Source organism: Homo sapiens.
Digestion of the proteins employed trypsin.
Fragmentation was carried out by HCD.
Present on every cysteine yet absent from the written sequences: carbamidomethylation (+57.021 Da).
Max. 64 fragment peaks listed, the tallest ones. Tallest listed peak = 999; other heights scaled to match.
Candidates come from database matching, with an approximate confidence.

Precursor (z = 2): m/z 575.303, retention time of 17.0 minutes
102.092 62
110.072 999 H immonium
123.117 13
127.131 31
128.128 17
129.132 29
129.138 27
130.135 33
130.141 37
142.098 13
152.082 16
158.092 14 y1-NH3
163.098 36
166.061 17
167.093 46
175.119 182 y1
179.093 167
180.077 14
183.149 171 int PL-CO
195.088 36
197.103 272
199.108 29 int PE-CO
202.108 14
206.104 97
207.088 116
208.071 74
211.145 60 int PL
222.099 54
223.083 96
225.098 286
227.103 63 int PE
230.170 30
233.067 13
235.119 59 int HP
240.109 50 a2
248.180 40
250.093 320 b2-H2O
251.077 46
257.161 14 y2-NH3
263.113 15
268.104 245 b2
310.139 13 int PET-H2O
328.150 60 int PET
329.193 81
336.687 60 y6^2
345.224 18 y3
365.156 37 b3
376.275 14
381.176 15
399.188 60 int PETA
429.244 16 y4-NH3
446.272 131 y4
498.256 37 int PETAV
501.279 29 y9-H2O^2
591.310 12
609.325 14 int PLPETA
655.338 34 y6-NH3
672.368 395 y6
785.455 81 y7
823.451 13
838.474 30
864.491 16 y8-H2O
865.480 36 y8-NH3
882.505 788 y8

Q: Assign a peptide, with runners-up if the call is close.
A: (+43.01)-SHPLPETAVR, 0.99

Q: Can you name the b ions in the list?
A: b2 and b3.

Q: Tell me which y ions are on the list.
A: y1, y3, y4, y6, y7 and y8.